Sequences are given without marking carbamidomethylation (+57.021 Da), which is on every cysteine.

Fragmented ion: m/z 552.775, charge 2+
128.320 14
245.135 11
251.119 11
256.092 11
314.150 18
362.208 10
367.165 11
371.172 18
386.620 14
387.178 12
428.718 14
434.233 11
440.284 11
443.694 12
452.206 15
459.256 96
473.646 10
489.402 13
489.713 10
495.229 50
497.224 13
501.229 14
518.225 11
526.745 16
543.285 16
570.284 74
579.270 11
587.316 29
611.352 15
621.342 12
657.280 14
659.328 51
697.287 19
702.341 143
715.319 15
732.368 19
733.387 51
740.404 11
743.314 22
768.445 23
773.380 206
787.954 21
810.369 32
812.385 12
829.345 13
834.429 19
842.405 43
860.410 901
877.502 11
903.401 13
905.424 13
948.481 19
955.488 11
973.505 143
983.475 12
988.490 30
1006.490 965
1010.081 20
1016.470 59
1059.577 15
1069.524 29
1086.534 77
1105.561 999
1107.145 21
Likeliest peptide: MLSADQPSAGK 0.99
Elemental formula: C45H77N13O17S
Monoisotopic mass: 1103.5281 Da
Bond coverage: 7 of 10
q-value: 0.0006
Fragment annotation: 362.208 = y4; 459.256 = y5; 587.316 = y6; 702.341 = y7; 773.380 = y8; 860.410 = y9; 973.505 = y10; 245.135 = b2; 518.225 = b5; 570.284 = y6-17; 842.405 = y9-18; 955.488 = y10-18; 314.150 = b3-18

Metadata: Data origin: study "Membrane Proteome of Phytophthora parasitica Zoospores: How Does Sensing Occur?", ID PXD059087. The sample comes from Phytophthora nicotianae. Digested with trypsin. Mass spectrometer used: timsTOF Pro.